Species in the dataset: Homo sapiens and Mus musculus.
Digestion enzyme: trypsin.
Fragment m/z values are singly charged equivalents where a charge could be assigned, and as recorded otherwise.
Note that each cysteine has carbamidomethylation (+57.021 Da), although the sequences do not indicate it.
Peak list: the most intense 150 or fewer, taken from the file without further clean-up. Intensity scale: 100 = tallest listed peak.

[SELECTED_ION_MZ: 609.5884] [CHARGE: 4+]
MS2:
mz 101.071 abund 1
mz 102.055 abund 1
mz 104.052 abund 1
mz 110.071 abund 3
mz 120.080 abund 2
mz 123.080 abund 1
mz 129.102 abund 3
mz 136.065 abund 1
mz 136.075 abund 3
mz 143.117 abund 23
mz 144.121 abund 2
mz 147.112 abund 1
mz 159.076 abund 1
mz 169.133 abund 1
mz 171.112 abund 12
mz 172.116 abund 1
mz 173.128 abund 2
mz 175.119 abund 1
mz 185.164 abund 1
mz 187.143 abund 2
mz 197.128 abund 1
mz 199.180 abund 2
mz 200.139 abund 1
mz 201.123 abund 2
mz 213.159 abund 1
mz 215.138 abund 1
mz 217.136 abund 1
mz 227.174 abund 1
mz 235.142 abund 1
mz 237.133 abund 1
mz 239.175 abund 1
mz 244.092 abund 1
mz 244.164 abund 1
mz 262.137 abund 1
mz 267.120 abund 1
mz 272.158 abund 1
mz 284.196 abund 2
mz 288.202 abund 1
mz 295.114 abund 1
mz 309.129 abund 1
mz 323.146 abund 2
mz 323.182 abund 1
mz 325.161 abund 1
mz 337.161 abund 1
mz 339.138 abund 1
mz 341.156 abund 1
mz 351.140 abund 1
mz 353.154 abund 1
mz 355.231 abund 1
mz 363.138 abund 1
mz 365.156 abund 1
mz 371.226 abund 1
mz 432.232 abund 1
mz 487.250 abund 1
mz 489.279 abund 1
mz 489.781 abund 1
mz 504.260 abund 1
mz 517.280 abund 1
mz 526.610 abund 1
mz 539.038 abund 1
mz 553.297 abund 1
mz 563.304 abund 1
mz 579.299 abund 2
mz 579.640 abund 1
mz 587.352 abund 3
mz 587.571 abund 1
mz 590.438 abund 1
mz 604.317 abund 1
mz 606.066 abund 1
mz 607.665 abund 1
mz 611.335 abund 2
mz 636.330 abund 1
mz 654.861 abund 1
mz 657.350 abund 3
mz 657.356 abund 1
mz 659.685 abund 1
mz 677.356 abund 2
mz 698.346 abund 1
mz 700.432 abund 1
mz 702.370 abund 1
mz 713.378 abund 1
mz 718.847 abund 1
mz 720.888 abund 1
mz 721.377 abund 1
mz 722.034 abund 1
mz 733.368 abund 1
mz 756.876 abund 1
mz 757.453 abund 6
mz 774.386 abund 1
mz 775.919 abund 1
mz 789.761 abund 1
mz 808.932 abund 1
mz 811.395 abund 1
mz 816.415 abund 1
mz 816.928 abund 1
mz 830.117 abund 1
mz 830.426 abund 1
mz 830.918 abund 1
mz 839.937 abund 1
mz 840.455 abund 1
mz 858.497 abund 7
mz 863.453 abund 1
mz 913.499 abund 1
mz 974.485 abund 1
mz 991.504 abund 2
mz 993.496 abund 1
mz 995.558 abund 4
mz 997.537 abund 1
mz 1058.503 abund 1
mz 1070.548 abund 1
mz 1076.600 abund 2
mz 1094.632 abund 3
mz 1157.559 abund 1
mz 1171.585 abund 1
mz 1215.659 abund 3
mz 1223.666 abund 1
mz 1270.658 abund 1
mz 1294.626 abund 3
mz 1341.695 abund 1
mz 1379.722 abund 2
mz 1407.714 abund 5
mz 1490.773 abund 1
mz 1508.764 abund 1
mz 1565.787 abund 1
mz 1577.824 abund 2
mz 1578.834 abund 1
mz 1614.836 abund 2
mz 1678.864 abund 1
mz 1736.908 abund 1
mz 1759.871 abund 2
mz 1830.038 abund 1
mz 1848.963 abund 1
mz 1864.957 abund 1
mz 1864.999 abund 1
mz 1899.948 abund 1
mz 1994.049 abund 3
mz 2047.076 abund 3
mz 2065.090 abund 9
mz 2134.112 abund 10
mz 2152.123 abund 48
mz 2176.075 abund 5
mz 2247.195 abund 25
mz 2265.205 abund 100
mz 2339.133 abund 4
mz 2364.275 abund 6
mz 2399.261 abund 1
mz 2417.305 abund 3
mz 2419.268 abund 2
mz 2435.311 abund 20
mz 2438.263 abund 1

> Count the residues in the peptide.
Peptide length = 22 residues.

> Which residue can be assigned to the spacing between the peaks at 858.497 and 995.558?
Subtraction gives 137.061, which matches the residue mass of histidine (H) (137.059).

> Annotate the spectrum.
175.119 -> y1; 288.202 -> y2; 587.352 -> y5; 700.432 -> y6; 757.453 -> y7; 858.497 -> y8; 995.558 -> y9; 1094.632 -> y10; 1223.666 -> y11; 1736.908 -> y15; 1864.999 -> y16; 1994.049 -> y17; 997.537 -> y17²⁺; 2065.090 -> y18; 2152.123 -> y19; 2265.205 -> y20; 2364.275 -> y21; 171.112 -> b2; 284.196 -> b3; 371.226 -> b4; 1341.695 -> b12; 720.888 -> b13²⁺; 1577.824 -> b14; 526.610 -> b14³⁺; 1678.864 -> b15; 839.937 -> b15²⁺; 579.299 -> b16³⁺; 1848.963 -> b17; 489.279 -> y9-H2O²⁺; 1076.600 -> y10-H2O; 2047.076 -> y18-H2O; 2134.112 -> y19-H2O; 2247.195 -> y20-H2O; 553.297 -> b6-H2O; 143.117 -> a2; 2435.311 -> precursor; 159.076 -> int(SA); 173.128 -> int(LS-CO); 185.164 -> int(VL-CO); 199.180 -> int(LL-CO); 201.123 -> int(LS); 213.159 -> int(VL); 227.174 -> int(LL); 237.133 -> int(VH); 272.158 -> int(LSA); 102.055 -> imm(E); 110.071 -> imm(H); 144.121 -> a2 iso1; 172.116 -> b2 iso1; 1578.834 -> b14 iso1

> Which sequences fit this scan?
{"AVLSAEKLRDEEVHTGLGELLR": "99%"}